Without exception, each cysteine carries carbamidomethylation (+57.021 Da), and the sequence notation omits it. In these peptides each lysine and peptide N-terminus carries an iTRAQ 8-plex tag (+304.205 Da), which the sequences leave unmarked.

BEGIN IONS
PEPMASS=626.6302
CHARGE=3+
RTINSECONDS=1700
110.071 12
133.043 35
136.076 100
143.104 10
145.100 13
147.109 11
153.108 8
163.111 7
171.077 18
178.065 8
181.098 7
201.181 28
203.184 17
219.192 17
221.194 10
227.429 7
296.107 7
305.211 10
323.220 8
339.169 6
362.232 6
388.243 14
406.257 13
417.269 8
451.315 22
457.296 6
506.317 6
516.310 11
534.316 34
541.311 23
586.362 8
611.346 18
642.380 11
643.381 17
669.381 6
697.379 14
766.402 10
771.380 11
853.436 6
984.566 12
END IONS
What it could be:
1. TQYSCYCCK: 0.99
Calculated monoisotopic mass: 1876.8731 Da; Share of listed intensity explained: 49%; Observed mass: 1876.869 Da; Residues the ladder does not order: S4-Y6
Explained peaks: y1 (451.315) | y2 (611.346) | y3 (771.380) | b1 (406.257) | b2 (534.316) | b3 (697.379) | b2-H2O (516.310) | b4-H2O (766.402) | a2 (506.317) | a3 (669.381) | C(cam) immonium (133.043) | Y immonium (136.076) | cleaved tag (305.211)

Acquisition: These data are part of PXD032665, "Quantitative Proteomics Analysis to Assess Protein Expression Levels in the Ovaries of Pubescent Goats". Sample from Capra hircus. Recorded for this sample: strain: Anhui white goat; material: ovary; itraq mix: prepubertal and pubertal ovaries. Cleavage enzyme: trypsin. Mass spectrometer: Q Exactive HF.